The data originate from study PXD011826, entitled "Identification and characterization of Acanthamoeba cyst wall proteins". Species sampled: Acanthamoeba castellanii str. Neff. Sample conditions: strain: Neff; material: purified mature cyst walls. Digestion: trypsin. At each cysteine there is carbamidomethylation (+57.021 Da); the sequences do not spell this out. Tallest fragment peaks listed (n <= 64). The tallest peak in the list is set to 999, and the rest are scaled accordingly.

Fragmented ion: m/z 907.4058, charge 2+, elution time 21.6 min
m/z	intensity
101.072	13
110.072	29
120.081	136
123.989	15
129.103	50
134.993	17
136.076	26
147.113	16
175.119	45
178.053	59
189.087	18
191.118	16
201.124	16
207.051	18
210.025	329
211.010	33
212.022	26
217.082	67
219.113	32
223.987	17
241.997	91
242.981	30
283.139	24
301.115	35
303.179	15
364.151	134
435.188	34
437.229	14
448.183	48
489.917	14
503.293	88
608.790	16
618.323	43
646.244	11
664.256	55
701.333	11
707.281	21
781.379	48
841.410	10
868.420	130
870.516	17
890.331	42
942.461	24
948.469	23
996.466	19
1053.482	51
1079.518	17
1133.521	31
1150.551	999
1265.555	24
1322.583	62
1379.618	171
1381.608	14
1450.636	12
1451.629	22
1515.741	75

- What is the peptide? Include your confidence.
  TDFAGGDPGQSYDSIQR 0.99

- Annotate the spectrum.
  - 101.072: Imm-Q
- 120.081: Imm-F
- 136.076: Imm-Y
- 175.119: y1
- 189.087: a2
- 191.118: internal FA-CO
- 201.124: internal SI
- 217.082: b2
- 219.113: internal FA
- 283.139: internal PGQ
- 301.115: internal AGGD
- 303.179: y2
- 364.151: b3
- 435.188: b4
- 503.293: y4
- 618.323: y5
- 646.244: b7-H2O
- 664.256: b7
- 781.379: y6
- 868.420: y7
- 996.466: y8
- 1053.482: y9
- 1133.521: y10-NH3
- 1150.551: y10
- 1265.555: y11
- 1322.583: y12
- 1379.618: y13
- 1450.636: y14

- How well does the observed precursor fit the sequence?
  Theoretical m/z 907.4030; mass error +3.1 ppm.

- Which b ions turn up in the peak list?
  b2, b3, b4 and b7.